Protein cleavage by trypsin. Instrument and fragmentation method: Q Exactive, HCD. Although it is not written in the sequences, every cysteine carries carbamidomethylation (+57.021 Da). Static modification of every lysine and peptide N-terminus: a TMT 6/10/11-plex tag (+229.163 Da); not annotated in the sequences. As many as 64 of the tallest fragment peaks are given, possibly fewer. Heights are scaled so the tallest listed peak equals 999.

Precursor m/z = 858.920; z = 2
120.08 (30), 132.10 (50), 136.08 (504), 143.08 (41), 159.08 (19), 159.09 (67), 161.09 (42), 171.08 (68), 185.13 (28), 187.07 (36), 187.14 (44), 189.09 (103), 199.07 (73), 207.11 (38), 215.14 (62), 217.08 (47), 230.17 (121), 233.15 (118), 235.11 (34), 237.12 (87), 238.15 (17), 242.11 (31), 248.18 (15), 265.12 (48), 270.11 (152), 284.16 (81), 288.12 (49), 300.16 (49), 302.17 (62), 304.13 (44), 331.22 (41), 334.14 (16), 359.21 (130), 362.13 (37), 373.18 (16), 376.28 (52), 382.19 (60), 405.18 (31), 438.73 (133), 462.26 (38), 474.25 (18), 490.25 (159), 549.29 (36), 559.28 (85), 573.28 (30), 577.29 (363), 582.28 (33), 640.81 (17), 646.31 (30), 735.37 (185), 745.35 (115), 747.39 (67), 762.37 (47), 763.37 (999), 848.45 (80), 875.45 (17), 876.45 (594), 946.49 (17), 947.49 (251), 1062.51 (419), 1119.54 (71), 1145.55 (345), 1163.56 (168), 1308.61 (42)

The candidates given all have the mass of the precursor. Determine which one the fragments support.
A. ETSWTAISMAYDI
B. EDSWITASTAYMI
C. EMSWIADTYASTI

Answer: C, EMSWIADTYASTI.

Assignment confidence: very high
Labelled peaks: 132.10 [y1], 233.15 [y2], 359.21 [b1], 490.25 [b2], 577.29 [b3], 763.37 [b4], 876.45 [b5], 947.49 [b6], 1062.51 [b7], 1163.56 [b8], 215.14 [y2-H2O], 302.17 [y3-H2O], 559.28 [b3-H2O], 745.35 [b4-H2O], 1145.55 [b8-H2O], 1308.61 [b9-H2O], 331.22 [a1], 462.26 [a2], 549.29 [a3], 735.37 [a4], 848.45 [a5], 159.08 [int(AS)], 161.09 [int(ST-CO)], 171.08 [int(ST-H2O)], 185.13 [int(IA)], 187.07 [int(AD)], 189.09 [int(ST)], 199.07 [int(DT-H2O)], 207.11 [int(YA-CO)], 217.08 [int(DT)], 235.11 [int(YA)], 237.12 [int(TY-CO)], 265.12 [int(TY)], 270.11 [int(ADT-H2O)], 288.12 [int(ADT)], 300.16 [int(IAD)], 136.08 [Y immonium], 159.09 [W immonium], 230.17 [cleaved tag]